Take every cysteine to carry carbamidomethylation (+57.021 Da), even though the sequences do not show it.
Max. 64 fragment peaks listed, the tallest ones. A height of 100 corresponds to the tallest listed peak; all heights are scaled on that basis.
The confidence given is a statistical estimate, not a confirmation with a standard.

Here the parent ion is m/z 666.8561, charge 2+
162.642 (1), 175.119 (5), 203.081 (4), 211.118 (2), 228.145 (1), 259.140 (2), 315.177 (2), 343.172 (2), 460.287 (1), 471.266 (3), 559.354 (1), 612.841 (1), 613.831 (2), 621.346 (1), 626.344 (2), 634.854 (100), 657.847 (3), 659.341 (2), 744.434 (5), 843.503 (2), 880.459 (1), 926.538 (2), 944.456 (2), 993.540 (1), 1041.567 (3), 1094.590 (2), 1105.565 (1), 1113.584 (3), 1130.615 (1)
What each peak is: y1 at 175.12, y4 at 460.29, y5 at 559.35, y7 at 744.43, y8 at 843.50, y10 at 1105.57, b2 at 228.15, b3 at 343.17, b9 at 944.46, y2-NH3 at 259.14, y9-CH4SO at 926.54, y10-CH4SO at 1041.57, b2-NH3 at 211.12, b9-CH4SO at 880.46, b10-CH4SO at 993.54, b11-CH4SO at 1094.59, a3 at 315.18, p-CH4SO++ at 634.85, p-H2O++ at 657.85
Plausible peptides:
#1 ARDM[Oxidation]VGQVAITR: 0.99
Chemical formula: C54H97N19O18S | Share of listed intensity explained: 87% | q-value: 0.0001 | Source protein: 2-oxoglutarate dehydrogenase complex component E1 (OGDH, Q02218) | Position in protein: 918-929

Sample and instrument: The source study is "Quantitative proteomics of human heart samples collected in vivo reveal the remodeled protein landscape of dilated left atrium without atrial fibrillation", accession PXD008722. Derived from Homo sapiens. The sample: material: right atrium biopsy; clinical group: mitral valve regurgitation; fraction: 2. Proteolysis: trypsin. Instrument: Q Exactive (fragmentation by HCD).